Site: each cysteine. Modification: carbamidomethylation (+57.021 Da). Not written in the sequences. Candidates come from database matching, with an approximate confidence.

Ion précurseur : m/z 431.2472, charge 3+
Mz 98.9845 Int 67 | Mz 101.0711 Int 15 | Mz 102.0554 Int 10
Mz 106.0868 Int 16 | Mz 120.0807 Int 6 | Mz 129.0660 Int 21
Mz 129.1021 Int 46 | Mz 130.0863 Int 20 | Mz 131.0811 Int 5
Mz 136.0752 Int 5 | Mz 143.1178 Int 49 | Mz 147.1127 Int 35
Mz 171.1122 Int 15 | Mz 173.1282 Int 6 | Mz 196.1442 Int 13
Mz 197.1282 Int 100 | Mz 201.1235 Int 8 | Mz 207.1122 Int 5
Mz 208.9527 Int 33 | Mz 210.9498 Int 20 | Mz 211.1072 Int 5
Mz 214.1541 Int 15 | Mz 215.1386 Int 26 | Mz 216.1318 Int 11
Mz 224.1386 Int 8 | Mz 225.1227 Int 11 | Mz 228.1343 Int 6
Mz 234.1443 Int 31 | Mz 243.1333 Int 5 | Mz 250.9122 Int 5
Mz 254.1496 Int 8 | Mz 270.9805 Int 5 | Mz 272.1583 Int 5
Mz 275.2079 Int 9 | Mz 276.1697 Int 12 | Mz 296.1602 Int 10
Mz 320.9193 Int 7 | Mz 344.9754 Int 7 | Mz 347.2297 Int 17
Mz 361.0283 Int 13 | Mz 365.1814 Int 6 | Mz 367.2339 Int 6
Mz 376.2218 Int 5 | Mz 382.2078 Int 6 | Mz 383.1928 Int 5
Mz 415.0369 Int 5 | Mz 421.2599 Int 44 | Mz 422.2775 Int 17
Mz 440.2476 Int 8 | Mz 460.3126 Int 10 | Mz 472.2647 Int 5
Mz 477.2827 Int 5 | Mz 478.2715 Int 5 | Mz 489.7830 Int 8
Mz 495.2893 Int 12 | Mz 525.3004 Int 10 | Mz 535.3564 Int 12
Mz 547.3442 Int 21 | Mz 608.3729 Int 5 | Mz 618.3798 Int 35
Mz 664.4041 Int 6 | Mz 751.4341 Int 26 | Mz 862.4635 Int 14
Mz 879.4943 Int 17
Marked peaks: 147.1127 y1+ +K, 275.2079 y2+ +K, 422.2775 y3+ +F, 535.3564 y4+ +I, 664.4041 y5+ +E, 751.4341 y6+ +S, 376.2218 y6++, 879.4943 y7+ +Q, 440.2476 y7++, 489.7830 y8++ +V, 525.3004 y9++ +A, 243.1333 b2+ +EI, 129.1021 y1-H2O+, 130.0863 y1-NH3+, 862.4635 y7-NH3+, 225.1227 b2-H2O+, 296.1602 b3-H2O+, 102.0554 a1+, 215.1386 a2+, 101.0711 Imm-Q, 120.0807 Imm-F
Proposed peptides:
1. EIAVQSEIFKK [99%]
Modified residues: none; Formula: C59H98N14O18; Theoretical neutral mass: 1290.7184 Da; Precursor mass error: +1.1 ppm; Share of listed intensity explained: 31%; From protein: DNA polymerase I (polA, A0ABN3ZCW4); Organism: Bacillus atrophaeus; Residues the ladder does not order: E1-I2

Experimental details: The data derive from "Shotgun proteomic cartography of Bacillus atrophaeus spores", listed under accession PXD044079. Sample source (organism): Bacillus atrophaeus ATCC 9372. The sample: strain: ATCC 9372; material: spores; extract: SDS-PAGE single band, trypsin digest. For digestion, trypsin was used. Mass spectrometer: Q Exactive HF.